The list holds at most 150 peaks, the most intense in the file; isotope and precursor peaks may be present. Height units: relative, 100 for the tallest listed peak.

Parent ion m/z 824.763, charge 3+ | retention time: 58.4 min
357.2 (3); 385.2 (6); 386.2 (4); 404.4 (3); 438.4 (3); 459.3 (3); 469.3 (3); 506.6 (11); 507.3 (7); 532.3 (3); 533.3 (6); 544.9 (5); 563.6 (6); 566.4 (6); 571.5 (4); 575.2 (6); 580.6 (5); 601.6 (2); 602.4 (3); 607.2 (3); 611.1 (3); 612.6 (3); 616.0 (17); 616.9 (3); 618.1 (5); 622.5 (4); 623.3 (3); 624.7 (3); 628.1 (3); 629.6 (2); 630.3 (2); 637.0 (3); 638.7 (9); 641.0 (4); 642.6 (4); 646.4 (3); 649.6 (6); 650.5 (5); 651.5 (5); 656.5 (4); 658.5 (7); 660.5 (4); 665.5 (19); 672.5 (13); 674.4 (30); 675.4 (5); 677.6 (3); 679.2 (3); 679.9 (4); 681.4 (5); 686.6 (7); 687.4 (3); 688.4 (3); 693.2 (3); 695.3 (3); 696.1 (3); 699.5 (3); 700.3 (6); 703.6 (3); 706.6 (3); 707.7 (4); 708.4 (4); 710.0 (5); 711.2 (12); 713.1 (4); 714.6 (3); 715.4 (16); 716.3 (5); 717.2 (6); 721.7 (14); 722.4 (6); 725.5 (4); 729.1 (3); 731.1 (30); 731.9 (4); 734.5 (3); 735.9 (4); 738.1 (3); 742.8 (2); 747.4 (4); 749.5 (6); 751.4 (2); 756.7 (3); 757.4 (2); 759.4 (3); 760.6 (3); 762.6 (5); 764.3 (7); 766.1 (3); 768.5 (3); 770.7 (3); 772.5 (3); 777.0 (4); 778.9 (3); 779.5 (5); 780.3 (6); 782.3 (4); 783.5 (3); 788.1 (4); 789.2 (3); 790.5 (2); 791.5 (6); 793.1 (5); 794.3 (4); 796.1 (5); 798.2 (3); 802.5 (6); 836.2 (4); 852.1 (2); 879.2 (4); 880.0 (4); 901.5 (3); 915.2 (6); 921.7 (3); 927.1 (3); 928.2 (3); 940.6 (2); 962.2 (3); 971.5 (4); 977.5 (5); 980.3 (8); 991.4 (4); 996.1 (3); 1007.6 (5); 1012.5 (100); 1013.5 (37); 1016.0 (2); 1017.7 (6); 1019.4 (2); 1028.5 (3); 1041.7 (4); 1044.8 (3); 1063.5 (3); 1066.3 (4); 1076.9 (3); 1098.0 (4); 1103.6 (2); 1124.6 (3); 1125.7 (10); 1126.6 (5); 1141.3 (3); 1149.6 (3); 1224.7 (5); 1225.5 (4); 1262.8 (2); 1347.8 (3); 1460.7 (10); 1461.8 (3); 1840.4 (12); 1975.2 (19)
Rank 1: GLREDEGYAASVVLPISPVDTQR (99%)
Modified residues: none
Matched intensity: 40%
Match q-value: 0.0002
From protein: Transmembrane protein (TCDM_07586, V5BIN2)
Position in protein: 263-285
Measured neutral mass: 2471.267 Da
Order not shown by the fragments: G1-E6, Y8-A9, A10-V12, P15-I16, P18-D20, T21-R23
Fragment matches: 404.4 = y3; 715.4 = y6; 802.5 = y7; 1012.5 = y9; 506.6 = y9(2+); 1125.7 = y10; 1224.7 = y11; 700.3 = b6; 757.4 = b7; 991.4 = b9; 1347.8 = b13; 674.4 = b13(2+); 1460.7 = b14; 731.1 = b14(2+); 616.0 = b12-18(2+); 665.5 = b13-18(2+); 721.7 = b14-18(2+); 672.5 = a6; 716.3 = y6 isotope; 1013.5 = y9 isotope; 1126.6 = y10 isotope; 1461.8 = b14 isotope

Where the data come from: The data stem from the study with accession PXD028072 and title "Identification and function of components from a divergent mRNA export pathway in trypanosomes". In terms of species, the sample is from Trypanosoma cruzi Dm28c. Experimental condition: strain: Dm28c; genotype: wild type. Proteins were digested with trypsin. Note that the instrument was LTQ Orbitrap XL ETD. Fragment m/z values are accurate only to about 0.5.